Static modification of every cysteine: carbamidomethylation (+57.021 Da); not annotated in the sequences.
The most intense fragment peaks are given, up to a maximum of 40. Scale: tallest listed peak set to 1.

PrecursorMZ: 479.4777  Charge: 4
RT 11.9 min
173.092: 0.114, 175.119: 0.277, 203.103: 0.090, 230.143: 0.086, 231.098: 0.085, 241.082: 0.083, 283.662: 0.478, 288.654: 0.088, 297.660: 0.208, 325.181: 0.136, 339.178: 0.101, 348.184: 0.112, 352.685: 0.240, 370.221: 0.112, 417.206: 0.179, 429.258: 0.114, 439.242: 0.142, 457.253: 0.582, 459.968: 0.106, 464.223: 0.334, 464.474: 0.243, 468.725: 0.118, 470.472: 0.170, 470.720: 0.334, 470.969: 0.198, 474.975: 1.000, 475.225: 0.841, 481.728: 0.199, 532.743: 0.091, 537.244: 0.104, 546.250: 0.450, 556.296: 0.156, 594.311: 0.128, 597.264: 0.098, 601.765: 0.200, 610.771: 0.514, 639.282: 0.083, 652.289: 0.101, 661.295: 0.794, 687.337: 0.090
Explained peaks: y1 (175.119), y3 2+ (230.143), y5 2+ (352.685), y6 2+ (417.206), y7 2+ (481.728), y8 2+ (546.250), y9 2+ (610.771), y10 2+ (661.295), b3 (370.221), b4 (457.253), b5 (594.311), b5 2+ (297.660), b6 2+ (348.184), y4-NH3 (556.296), y5-NH3 (687.337), y8-H2O 2+ (537.244), y9-H2O 2+ (601.765), y10-H2O 2+ (652.289), b4-H2O (439.242), b5-H2O 2+ (288.654), b6-H2O 2+ (339.178), b9-H2O 2+ (532.743), b10-H2O 2+ (597.264), a4 (429.258), precursor-H2O 4+ (474.975), precursor-NH3 4+ (475.225), int TE-CO (203.103), int TE (231.098)
Candidates: {"[+43.0058]-RVASHTEEEEMNQRR": "85%"}
Elemental formula: C74H123N29O29S; Cleavages seen: 10 of 14; Protein match: Uncharacterized protein (NITINOP_3025, A0A0S4KXE3); Protein positions: 4-18; Neutral mass: 1913.882 Da

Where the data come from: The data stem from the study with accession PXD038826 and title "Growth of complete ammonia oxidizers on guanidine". The biological material was derived from Candidatus Nitrospira inopinata. The proteins underwent trypsin digestion. Precursors were fragmented using HCD; instrument: Q Exactive HF.